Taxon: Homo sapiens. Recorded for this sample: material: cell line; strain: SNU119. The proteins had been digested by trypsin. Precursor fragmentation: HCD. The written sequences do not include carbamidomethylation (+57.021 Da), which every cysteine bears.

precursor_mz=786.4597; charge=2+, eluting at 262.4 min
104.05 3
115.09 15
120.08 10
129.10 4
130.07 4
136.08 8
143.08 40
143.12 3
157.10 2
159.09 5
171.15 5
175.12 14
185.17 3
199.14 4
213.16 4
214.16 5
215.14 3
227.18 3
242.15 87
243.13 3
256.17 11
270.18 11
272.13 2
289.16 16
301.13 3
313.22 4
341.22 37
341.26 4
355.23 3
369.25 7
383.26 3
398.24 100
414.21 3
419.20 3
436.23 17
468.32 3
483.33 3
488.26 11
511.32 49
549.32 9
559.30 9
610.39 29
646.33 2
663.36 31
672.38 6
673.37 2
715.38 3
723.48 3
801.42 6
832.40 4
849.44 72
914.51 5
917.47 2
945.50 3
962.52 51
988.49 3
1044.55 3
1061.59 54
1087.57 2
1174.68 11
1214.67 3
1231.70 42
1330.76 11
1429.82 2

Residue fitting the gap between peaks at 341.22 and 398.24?
Observed 57.02, residue mass 57.02, matched to glycine (G).

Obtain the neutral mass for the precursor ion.
1570.905 Da [(m/z − 1.00728) × 2].

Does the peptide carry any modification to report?
Yes, list carbamylation on the N-terminus.

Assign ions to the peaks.
115.09 → a_1
120.08 → imm F
129.10 → int VG-CO
143.08 → b_1
157.10 → int VG
159.09 → imm W
171.15 → int VV-CO
175.12 → y_1
185.17 → int IV-CO
199.14 → int VV
213.16 → int IV
214.16 → a_2
242.15 → b_2
256.17 → int VVG
270.18 → int VGI
272.13 → y_2-NH3
289.16 → y_2
301.13 → int WN
313.22 → a_3
341.22 → b_3
369.25 → int VVGI
383.26 → int GIVL
398.24 → b_4
414.21 → int LWN
419.20 → y_3-NH3
436.23 → y_3
483.33 → a_5
511.32 → b_5
549.32 → y_4
610.39 → b_6
646.33 → y_5-NH3
663.36 → y_5
723.48 → b_7
849.44 → y_6
945.50 → y_7-NH3
962.52 → y_7
1044.55 → y_8-NH3
1061.59 → y_8
1174.68 → y_9
1214.67 → y_10-NH3
1231.70 → y_10
1330.76 → y_11

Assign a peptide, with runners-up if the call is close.
- (+43.01)-VVVGIVLWNIFNR - 0.99